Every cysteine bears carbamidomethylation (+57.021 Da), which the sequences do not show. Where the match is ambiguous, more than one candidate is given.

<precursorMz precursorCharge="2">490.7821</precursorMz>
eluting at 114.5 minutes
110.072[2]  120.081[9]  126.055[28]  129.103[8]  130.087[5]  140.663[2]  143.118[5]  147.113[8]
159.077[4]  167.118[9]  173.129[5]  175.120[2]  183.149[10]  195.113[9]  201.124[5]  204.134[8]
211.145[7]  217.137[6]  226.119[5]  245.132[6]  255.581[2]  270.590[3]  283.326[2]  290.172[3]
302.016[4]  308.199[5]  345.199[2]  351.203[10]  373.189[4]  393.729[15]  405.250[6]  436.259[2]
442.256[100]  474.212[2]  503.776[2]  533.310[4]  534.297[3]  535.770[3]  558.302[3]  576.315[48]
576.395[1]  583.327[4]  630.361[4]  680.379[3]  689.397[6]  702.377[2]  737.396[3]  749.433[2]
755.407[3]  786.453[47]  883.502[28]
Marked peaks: 442.256: y8++ | 576.315: y5 | 786.453: y7 | 883.502: y8 | 393.729: y7++ | 351.203: y3 | 183.149: internal PL-CO | 195.113: b2 | 167.118: a2 | 120.081: imm F | 147.113: y1 | 129.103: y1-H2O | 204.134: y2 | 211.145: internal PL | 405.250: b4 | 689.397: y6 | 226.119: internal PQ | 308.199: internal PPL | 130.087: y1-NH3 | 630.361: b6 | 373.189: internal PQF | 533.310: internal PPLPQ | 583.327: internal PLPQF | 680.379: internal PPLPQF | 436.259: internal PLPQ | 345.199: y6++
Assignment: PPPLPQFGK 0.99
Modifications: none | Matched intensity: 79% | Bond coverage: 7 of 8 | Protein: Creatine kinase S-type, mitochondrial (CKMT2, P17540)

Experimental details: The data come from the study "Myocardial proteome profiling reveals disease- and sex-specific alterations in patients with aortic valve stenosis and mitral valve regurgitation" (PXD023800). The biological source of the sample is Homo sapiens. The digest was prepared with trypsin. Fragmented by HCD.